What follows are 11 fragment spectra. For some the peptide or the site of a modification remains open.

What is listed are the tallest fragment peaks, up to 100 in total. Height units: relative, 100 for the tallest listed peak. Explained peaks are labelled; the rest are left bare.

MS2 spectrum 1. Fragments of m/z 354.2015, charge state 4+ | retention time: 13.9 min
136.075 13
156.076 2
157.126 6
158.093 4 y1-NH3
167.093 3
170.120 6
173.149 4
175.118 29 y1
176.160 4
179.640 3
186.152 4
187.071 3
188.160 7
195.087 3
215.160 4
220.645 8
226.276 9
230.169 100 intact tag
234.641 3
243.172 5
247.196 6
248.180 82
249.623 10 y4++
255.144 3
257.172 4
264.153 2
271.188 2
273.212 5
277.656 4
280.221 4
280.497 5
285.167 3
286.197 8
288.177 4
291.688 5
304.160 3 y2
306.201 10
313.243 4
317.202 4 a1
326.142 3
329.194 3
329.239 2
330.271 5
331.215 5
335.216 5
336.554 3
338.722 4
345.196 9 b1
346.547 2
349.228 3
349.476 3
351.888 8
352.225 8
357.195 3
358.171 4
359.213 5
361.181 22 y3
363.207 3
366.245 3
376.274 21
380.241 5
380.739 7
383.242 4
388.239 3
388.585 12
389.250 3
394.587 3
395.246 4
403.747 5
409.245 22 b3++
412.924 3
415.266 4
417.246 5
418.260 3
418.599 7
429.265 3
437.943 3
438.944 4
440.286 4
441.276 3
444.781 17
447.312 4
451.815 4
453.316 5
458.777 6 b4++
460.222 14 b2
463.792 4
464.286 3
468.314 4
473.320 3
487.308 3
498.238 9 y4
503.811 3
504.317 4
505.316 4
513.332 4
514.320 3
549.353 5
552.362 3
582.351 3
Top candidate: [TMT6plex]-DN[Deamidated]K[TMT6plex]VHGER
ID confidence: 99%

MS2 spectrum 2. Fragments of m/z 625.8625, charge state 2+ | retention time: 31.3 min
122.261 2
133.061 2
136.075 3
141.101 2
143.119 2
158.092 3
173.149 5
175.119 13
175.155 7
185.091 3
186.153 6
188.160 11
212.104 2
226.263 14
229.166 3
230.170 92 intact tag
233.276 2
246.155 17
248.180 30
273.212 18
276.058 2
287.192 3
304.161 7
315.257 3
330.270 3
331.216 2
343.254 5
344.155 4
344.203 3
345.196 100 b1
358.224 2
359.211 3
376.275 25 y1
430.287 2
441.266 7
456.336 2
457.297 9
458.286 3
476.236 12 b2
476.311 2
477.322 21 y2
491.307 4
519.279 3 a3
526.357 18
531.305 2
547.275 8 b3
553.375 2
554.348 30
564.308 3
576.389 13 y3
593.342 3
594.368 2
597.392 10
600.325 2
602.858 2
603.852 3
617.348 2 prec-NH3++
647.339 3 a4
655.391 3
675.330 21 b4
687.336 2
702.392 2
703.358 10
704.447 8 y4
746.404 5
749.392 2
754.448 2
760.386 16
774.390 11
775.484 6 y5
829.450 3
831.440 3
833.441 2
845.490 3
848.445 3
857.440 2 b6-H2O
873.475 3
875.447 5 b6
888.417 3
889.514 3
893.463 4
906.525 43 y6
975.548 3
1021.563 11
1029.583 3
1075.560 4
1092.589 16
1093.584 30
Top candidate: [TMT6plex]-N[Deamidated]MAQVTK[TMT6plex]
ID confidence: 99%

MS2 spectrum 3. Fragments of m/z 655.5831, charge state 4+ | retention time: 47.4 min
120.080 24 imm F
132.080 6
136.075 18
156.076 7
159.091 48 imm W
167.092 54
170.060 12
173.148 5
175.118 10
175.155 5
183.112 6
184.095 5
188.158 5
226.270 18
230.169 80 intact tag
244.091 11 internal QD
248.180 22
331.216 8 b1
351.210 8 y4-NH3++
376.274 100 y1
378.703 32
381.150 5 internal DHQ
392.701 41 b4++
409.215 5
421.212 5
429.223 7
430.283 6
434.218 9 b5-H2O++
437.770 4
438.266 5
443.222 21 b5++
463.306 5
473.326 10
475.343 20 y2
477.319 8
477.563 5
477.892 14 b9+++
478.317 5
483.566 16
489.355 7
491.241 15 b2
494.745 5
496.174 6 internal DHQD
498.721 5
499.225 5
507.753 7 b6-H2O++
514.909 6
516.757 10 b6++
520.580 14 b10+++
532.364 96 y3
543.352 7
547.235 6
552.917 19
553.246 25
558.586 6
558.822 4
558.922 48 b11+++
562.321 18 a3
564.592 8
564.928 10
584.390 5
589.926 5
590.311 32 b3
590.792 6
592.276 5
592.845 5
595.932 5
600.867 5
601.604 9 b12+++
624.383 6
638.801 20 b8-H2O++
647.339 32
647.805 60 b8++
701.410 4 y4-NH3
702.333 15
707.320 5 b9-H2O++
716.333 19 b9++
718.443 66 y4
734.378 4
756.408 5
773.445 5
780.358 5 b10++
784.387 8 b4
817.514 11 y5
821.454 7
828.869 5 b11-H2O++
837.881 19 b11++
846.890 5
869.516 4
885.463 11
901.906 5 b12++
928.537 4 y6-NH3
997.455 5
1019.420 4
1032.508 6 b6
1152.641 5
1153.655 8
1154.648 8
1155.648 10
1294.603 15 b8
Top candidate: [TMT6plex]-TC[Carbamidomethyl]VH[Carbamidomethyl]TFFDHQDQVWGVK[TMT6plex]
ID confidence: 75%

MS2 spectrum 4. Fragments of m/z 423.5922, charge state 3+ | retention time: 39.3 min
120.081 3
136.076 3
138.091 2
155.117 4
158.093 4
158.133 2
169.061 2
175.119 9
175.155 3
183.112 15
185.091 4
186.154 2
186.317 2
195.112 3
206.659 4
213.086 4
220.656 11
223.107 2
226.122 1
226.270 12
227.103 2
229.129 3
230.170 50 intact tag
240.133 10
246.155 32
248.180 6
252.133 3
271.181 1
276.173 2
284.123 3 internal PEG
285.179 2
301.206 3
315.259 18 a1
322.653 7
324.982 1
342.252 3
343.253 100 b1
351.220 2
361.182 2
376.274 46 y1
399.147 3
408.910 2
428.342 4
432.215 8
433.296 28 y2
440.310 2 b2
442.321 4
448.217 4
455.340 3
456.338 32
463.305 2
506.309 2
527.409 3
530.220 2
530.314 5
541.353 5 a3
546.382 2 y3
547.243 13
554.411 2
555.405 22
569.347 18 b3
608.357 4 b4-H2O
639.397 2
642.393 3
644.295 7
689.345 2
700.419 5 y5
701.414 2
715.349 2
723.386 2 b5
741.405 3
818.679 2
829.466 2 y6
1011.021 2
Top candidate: [TMT6plex]-LPEGD[Dehydrated]LGK[TMT6plex]
ID confidence: 80%

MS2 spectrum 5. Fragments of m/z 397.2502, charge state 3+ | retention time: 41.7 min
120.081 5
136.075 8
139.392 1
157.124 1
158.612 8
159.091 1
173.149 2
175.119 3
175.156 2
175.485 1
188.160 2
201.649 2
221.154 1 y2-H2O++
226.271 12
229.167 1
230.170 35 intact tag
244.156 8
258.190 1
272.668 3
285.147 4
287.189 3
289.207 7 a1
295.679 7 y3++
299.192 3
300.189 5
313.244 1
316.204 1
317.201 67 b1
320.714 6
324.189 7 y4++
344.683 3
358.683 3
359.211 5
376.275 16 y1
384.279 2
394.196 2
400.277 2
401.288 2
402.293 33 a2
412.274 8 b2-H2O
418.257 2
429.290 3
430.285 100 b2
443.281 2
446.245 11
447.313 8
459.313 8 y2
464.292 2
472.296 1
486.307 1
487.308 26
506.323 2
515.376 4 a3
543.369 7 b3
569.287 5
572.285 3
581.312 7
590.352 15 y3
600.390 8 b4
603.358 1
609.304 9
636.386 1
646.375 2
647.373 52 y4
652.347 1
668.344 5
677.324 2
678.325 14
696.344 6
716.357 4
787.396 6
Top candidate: [TMT6plex]-SLIGMT[Dehydrated]K[TMT6plex]
ID confidence: 90%

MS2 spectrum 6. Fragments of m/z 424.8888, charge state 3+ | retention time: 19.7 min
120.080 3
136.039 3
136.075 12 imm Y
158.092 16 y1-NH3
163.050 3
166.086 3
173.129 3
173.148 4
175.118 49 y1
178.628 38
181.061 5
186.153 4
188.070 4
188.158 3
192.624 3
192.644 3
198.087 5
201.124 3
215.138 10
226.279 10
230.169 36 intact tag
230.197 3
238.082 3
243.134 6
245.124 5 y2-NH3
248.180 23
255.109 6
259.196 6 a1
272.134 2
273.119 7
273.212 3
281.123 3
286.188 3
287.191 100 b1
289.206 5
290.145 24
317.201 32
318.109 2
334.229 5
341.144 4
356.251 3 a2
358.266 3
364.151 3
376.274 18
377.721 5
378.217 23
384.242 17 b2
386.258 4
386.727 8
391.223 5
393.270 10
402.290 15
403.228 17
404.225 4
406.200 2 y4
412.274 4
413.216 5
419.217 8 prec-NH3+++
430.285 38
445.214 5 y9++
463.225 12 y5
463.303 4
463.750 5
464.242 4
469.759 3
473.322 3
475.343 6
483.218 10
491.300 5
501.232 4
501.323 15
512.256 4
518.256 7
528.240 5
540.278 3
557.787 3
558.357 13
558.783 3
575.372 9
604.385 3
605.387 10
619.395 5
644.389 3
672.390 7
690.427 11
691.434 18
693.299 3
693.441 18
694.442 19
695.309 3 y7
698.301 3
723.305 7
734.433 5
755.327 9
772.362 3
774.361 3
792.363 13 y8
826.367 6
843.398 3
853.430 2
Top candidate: [TMT6plex]-GPPPS[Dehydrated]YGGSSR
ID confidence: 75%
Next best: [TMT6plex]-GPPPSYGGS[Dehydrated]SR (confidence 10%)

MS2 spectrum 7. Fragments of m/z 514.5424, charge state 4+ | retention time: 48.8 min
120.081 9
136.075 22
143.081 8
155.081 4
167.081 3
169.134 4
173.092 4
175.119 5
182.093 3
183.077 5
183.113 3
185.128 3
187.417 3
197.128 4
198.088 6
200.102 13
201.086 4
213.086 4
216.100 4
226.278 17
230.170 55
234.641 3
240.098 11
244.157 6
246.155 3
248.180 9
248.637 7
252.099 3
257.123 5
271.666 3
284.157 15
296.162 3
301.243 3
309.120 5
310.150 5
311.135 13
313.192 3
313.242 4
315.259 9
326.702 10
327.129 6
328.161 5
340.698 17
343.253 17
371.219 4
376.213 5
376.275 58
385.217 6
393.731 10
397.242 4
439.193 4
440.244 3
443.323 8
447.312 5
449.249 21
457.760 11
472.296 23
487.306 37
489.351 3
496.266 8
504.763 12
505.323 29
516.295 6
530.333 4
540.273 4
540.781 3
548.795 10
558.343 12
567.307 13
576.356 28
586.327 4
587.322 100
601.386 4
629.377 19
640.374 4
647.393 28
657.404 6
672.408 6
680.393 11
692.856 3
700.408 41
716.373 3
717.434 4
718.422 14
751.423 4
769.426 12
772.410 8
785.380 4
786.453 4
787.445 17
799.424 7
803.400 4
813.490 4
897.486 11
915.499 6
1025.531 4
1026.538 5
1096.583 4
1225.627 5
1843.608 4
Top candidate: no confident match

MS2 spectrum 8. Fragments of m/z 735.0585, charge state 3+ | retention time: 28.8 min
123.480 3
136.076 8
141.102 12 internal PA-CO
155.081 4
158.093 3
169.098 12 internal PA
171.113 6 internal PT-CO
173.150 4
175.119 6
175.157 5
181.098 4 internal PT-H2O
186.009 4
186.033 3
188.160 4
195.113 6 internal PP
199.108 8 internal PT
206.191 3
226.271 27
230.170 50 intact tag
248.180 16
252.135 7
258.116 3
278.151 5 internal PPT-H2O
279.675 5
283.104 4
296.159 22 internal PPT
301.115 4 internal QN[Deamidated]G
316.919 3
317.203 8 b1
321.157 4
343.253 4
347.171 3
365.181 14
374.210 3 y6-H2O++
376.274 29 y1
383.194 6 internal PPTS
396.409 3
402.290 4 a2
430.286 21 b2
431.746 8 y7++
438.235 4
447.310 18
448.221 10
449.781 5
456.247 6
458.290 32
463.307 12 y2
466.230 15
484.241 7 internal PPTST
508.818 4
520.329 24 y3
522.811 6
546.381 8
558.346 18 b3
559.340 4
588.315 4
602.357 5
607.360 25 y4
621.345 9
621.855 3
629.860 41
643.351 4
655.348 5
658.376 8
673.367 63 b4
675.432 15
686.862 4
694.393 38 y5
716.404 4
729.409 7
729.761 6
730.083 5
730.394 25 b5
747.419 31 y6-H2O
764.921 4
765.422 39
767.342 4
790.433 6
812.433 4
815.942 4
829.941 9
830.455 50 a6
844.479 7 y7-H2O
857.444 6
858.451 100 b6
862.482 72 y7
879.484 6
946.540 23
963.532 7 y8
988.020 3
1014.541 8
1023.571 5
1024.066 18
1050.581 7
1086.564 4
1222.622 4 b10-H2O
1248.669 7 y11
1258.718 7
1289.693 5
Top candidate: [TMT6plex]-SIQN[Deamidated]GQPPTSTPASSGSK[TMT6plex]
ID confidence: 98%

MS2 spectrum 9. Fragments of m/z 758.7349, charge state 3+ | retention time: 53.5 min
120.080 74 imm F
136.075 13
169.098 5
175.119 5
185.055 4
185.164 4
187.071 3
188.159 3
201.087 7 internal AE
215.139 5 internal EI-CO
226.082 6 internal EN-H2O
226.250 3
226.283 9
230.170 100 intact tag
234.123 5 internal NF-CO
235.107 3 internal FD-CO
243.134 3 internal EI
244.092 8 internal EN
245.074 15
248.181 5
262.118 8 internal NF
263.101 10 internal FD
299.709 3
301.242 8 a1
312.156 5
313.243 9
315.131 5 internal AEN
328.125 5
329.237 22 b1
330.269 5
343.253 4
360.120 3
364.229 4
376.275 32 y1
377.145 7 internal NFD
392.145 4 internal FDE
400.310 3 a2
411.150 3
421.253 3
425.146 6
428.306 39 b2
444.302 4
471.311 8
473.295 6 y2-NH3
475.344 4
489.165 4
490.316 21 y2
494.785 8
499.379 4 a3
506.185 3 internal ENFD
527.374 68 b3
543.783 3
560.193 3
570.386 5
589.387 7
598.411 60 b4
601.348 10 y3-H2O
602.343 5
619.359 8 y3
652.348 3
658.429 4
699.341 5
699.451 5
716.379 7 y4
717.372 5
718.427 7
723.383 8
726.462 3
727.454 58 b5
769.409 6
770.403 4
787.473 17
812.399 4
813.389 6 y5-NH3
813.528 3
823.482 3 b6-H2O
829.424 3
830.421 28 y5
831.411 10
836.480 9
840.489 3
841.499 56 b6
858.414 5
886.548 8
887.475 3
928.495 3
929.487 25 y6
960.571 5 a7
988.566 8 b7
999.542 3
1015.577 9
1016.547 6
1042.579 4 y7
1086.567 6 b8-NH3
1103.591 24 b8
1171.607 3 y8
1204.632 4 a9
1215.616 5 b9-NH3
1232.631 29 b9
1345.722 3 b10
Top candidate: [TMT6plex]-VVVAENFDEIVNN[Ammonia-loss]ENK[TMT6plex]
ID confidence: 70%
Next best: [TMT6plex]-VVVAENFDEIVN[Ammonia-loss]NENK[TMT6plex] (confidence 5%)

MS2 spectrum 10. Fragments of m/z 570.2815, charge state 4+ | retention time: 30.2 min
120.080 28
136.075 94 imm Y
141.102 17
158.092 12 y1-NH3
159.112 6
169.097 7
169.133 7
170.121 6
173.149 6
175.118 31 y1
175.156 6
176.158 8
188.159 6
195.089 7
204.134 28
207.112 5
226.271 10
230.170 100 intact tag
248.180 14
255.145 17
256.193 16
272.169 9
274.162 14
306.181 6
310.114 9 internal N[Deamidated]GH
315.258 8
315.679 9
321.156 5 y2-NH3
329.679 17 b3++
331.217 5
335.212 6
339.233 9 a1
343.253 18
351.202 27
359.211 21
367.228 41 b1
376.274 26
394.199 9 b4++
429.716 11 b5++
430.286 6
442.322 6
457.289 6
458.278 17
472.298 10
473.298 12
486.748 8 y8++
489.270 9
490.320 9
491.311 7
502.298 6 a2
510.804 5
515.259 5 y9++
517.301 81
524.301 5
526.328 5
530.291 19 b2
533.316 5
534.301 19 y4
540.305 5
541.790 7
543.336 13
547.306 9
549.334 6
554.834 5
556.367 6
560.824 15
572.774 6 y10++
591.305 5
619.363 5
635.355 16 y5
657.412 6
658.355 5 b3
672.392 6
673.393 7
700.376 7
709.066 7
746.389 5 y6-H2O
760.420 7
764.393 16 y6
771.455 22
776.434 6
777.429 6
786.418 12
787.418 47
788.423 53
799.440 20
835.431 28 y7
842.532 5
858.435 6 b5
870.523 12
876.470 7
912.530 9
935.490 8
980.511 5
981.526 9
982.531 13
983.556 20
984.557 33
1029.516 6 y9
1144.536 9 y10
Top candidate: [TMT6plex]-HYQEAYLN[Deamidated]GHAETPVYR
ID confidence: 90%

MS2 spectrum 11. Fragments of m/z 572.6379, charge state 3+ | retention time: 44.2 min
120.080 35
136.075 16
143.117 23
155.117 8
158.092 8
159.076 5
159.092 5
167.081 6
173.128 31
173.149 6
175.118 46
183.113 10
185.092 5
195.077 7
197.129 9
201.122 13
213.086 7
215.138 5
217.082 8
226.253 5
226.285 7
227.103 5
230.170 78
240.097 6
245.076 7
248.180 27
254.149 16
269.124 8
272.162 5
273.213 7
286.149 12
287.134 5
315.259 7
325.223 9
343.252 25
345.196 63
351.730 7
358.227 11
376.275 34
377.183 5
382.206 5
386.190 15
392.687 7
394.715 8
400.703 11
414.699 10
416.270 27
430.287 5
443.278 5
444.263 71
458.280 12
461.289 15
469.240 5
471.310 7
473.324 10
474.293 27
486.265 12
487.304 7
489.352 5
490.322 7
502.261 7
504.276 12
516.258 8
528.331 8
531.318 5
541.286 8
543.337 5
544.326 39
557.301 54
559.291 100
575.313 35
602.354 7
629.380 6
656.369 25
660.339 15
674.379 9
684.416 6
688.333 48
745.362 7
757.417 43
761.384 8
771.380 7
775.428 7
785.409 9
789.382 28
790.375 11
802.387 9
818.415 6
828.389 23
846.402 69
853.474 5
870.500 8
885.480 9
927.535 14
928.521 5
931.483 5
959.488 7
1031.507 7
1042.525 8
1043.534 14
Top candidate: no peptide assigned

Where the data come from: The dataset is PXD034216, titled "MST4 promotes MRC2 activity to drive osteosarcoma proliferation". The sample comes from Homo sapiens. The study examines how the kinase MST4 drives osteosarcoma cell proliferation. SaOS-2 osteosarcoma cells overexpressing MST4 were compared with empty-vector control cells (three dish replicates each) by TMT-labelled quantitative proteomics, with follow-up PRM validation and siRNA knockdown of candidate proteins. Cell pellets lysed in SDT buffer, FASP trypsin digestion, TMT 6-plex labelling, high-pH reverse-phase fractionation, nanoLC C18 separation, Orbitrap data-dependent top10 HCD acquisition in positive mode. Sample details: strain: SaOS-2; material: osteosarcoma cells; tmt mix: MST4 overexpression and empty vector control, three replicates each. Proteins were proteolysed with trypsin. Measured on Orbitrap Fusion (HCD).